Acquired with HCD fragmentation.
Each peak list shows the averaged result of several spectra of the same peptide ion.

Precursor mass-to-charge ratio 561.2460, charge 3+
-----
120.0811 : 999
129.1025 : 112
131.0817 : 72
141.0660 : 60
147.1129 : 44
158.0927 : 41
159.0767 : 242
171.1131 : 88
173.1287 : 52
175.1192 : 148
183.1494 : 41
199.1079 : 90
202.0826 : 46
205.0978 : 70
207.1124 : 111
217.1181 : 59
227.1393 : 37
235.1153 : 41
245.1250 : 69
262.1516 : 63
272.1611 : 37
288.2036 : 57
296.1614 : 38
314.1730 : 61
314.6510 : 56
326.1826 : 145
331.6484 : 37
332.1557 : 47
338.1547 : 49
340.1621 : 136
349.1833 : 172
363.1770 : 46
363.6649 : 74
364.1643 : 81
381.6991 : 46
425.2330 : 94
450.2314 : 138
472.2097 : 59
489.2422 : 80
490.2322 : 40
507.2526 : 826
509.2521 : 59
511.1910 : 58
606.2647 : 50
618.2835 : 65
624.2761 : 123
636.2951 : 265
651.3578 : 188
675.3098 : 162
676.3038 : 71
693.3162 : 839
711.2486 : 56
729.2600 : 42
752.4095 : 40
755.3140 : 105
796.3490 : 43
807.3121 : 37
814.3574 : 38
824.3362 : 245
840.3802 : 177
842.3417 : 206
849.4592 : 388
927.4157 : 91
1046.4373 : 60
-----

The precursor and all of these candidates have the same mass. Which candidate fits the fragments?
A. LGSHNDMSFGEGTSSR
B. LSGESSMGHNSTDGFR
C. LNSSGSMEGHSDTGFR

A; LGSHNDMSFGEGTSSR. Matched b and y ion counts: 15 for A, 2 for B and 1 for C.

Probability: 99%
Peaks accounted for: Imm-F at 120.0811 | GT-CO internal at 131.0817 | GT-H2O internal at 141.0660 | y1-NH3 at 158.0927 | GT internal at 159.0767 | b2 at 171.1131 | y1 at 175.1192 | FG internal at 205.0978 | y2-NH3 at 245.1250 | y2 at 262.1516 | y3-NH3 at 332.1557 | y7-H2O^2 at 338.1547 | y3 at 349.1833 | y4 at 450.2314 | y5-H2O at 489.2422 | y5 at 507.2526 | b5 at 509.2521 | b6-H2O at 606.2647 | y6-H2O at 618.2835 | b6 at 624.2761 | y6 at 636.2951 | y7-H2O at 675.3098 | y7-H2O iso1 at 676.3038 | y7 at 693.3162 | b7 at 755.3140 | a8 at 814.3574 | b8-H2O at 824.3362 | y8 at 840.3802 | b8 at 842.3417 | y9 at 927.4157 | b10 at 1046.4373